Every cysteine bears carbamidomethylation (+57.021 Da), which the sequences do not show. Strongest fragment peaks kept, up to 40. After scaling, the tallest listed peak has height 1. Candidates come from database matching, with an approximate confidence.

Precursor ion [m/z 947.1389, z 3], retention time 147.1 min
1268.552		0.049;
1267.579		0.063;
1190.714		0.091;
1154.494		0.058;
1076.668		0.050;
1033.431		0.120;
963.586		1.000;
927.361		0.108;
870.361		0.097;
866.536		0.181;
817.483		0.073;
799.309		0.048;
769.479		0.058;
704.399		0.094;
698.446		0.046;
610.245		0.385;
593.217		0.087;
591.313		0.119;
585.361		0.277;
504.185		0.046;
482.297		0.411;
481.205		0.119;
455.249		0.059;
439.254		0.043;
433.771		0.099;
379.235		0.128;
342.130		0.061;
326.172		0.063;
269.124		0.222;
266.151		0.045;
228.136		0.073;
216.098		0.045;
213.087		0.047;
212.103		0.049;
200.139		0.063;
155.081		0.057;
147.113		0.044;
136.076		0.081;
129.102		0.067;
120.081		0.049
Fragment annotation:
- 963.586: y9
- 482.297: y9 2+
- 610.245: b6
- 585.361: y5
- 269.124: b3
- 866.536: y8
- 379.235: int IPPA
- 1033.431: b9
- 481.205: b5
- 591.313: int PPALPD
- 433.771: y8 2+
- 870.361: b8
- 1190.714: y11
- 593.217: b6-NH3
- 136.076: Y immonium
- 228.136: int IN
- 129.102: y1-H2O
- 200.139: int IN-CO
- 326.172: int LPD
- 342.130: int PDE
- 769.479: y7
- 155.081: b2
- 1076.668: y10
- 212.103: int NP
- 799.309: int PYYCSQ
- 213.087: int PD
- 504.185: int CSQQ
- 698.446: y6
- 216.098: int SQ
- 266.151: int PPA
- 147.113: y1
- 439.254: int LPDI
Peptide: PGNPDEPYYCSQQINIPPALPDILK [0.99]
PTMs: only the fixed ones; Formula: C128H195N31O40S; Calculated mass: 2838.3898 Da; Explained intensity: 89%; Bond coverage: 14 of 24; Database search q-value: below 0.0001; Protein: Ropporin-1-like protein (DPMN_000666, A0A9D4MIF9); Location: 2-26; Observed mass: 2838.395 Da; Order not fixed by the main ion series: P1-G2, P4-D5, P7-Y8, C10-I14, P21-L24

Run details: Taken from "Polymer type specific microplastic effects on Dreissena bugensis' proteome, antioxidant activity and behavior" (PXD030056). Sampled organism(s): Dreissena rostriformis bugensis. The sample: material: digestive gland. Enzymatic digestion was performed using trypsin. Data acquired on Q Exactive HF-X.